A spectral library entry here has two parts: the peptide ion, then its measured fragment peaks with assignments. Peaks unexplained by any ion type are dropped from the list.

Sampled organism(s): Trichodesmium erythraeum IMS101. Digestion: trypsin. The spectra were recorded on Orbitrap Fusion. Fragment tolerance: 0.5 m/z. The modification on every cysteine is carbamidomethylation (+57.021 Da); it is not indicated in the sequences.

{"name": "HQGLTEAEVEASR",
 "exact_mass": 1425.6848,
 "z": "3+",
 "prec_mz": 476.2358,
 "m_z": [249.15,333.19,419.27,462.27,463.40,552.81,561.35,562.36,581.48,666.34,690.43,737.40],
 "intensity": [203,1000,309,695,250,289,750,342,239,479,262,685],
 "label": ["b2-NH3","y3","b4-NH3","y4","y4 isotope","y10^2+","y5","y5 isotope","y11^2+","b6","y6","b7"]}
Confidence in the match: very strong

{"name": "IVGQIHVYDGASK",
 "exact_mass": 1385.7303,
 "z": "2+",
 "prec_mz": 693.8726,
 "m_z": [129.20,147.13,185.15,213.18,216.12,234.13,270.14,287.17,362.19,398.18,477.24,587.69,620.39,637.31,640.27,641.30,648.38,739.38,740.30,747.48,876.41,877.48,989.45,990.46,1174.53,1175.63],
 "intensity": [196,293,575,550,166,675,190,215,511,619,289,510,219,270,752,315,630,632,328,276,1000,389,453,203,761,185],
 "label": ["y1-H2O","y1","a2","b2","y2-H2O","y2","b3","y3-H2O","y4","b4","y5","y11^2+","a6","y12^2+","y6","y6 isotope","b6","y7","y7 isotope","b7","y8","y8 isotope","y9","y9 isotope","y11","y11 isotope"]}
Confidence in the match: very strong

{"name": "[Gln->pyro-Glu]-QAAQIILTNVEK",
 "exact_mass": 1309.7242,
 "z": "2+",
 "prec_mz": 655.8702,
 "m_z": [183.06,226.10,253.98,276.13,354.13,375.24,382.11,383.19,467.15,489.30,495.26,590.28,703.34,816.50,817.50,929.52],
 "intensity": [142,169,243,225,144,154,965,93,126,182,198,600,1000,815,513,361],
 "label": ["b2","a3","b3","y2","a4","y3","b4","b4 isotope","a5","y4","b5","y5","y6","y7","y7 isotope","y8"]}
Confidence in the match: very strong

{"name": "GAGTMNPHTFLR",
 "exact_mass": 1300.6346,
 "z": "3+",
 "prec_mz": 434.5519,
 "m_z": [157.07,175.16,288.16,337.16,385.67,390.19,425.33,428.84,536.29,537.26,673.38,674.40,753.42,754.37,770.41,771.38,884.47],
 "intensity": [124,402,103,254,253,102,103,95,628,241,476,160,211,107,1000,562,206],
 "label": ["y1-H2O","y1","y2","y5^2+","y6^2+","a5","b9-H2O^2+","parent-H2O^3+","y4","y4 isotope","y5","y5 isotope","y6-NH3","y6-NH3 isotope","y6","y6 isotope","y7"]}
Confidence in the match: very strong